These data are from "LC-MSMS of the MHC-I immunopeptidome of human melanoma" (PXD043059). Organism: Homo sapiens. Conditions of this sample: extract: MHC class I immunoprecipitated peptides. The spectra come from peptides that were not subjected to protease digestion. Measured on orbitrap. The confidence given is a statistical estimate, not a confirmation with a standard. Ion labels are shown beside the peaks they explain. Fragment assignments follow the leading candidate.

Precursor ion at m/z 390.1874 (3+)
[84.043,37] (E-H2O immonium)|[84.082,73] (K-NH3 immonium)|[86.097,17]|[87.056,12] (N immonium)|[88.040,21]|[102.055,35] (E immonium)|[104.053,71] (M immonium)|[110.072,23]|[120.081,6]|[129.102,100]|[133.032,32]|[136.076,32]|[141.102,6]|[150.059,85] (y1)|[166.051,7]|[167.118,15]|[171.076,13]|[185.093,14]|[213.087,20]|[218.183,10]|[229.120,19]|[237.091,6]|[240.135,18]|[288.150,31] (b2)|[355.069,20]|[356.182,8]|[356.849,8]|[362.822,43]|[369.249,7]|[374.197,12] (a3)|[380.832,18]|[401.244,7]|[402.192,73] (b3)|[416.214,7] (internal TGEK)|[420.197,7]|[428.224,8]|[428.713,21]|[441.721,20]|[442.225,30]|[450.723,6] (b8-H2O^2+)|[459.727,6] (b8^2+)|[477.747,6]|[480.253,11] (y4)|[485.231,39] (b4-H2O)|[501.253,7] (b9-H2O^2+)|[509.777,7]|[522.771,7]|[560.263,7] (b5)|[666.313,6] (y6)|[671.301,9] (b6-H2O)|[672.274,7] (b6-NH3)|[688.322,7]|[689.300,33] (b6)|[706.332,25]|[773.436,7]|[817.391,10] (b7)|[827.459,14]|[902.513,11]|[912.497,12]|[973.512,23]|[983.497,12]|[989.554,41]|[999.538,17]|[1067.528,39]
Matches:
1. RMNTGEKTTM: 99%
PTMs: none
Elemental formula: C45H81N15O17S2
Monoisotopic mass: 1167.5376 Da
Error: +2.3 ppm
Intensity explained: 42%
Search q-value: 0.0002
Source protein: Syntaxin-binding protein 1 (STXBP1, P61764)
Species: Homo sapiens
Order not shown by the fragments: R1-M2